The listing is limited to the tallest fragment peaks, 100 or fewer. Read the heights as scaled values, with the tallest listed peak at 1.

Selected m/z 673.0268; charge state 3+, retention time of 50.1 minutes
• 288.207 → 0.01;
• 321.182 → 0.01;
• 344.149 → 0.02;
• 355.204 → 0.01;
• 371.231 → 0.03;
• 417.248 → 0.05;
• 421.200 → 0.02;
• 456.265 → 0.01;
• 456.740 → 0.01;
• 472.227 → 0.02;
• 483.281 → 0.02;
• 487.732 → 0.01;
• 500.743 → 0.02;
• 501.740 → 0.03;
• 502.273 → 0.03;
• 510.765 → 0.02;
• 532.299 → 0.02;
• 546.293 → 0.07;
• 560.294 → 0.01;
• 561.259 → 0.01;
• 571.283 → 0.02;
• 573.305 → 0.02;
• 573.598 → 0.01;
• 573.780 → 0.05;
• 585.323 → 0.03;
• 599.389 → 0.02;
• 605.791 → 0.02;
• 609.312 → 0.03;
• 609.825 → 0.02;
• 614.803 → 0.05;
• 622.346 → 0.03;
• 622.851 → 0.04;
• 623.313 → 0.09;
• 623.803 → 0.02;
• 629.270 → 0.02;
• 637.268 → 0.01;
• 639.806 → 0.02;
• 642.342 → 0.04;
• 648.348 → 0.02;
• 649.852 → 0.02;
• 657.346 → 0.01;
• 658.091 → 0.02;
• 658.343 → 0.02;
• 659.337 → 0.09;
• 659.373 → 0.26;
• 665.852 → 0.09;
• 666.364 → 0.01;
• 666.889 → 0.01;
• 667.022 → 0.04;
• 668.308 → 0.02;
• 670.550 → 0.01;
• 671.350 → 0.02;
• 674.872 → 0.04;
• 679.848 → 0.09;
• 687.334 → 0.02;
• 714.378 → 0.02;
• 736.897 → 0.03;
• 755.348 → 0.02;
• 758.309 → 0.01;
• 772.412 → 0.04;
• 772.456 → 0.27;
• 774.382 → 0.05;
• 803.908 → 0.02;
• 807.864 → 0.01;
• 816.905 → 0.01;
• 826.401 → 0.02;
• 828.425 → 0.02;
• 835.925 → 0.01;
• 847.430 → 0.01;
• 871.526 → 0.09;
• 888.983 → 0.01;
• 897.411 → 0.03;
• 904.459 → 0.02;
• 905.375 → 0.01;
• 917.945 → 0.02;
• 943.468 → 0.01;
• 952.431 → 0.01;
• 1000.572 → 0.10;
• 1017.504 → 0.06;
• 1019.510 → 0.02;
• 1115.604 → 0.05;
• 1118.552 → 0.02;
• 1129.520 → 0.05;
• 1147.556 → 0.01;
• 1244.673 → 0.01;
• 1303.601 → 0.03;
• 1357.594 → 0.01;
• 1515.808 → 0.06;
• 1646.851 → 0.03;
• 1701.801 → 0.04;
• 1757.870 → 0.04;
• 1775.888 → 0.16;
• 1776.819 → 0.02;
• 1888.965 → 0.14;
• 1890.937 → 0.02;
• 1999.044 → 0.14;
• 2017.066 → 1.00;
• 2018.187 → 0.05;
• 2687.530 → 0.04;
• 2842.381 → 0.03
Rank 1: KLEMASNKDEVLLEEIR (99%)
Modified residues: none | Molecular formula: C86H149N23O30S | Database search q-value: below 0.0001 | Order taken from the database: S6-N7, I16-R17
Peaks accounted for: 288.207 y2, 417.248 y3, 546.293 y4, 659.373 y5, 772.456 y6, 871.526 y7, 1000.572 y8, 1115.604 y9, 622.346 y10^2+, 1515.808 y13, 1646.851 y14, 1775.888 y15, 1888.965 y16, 371.231 b3, 502.273 b4, 573.305 b5, 774.382 b7, 1017.504 b9, 573.780 b10^2+, 623.313 b11^2+, 679.848 b12^2+, 642.342 y5-NH3, 321.182 y5-H2O^2+, 714.378 y12-NH3^2+, 1757.870 y15-H2O, 500.743 b9-NH3^2+, 1129.520 b10-NH3, 614.803 b11-NH3^2+, 671.350 b12-NH3^2+, 667.022 prec-H2O^3+, 2017.066 prec, 344.149 internal DEV, 622.851 y10^2+ isotope

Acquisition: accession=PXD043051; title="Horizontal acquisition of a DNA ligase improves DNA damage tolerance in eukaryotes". The sample was obtained from Adineta vaga. Recorded for this sample: material: whole animal soluble protein extract. Proteins were subjected to digestion with trypsin. Note that the instrument was timsTOF Pro.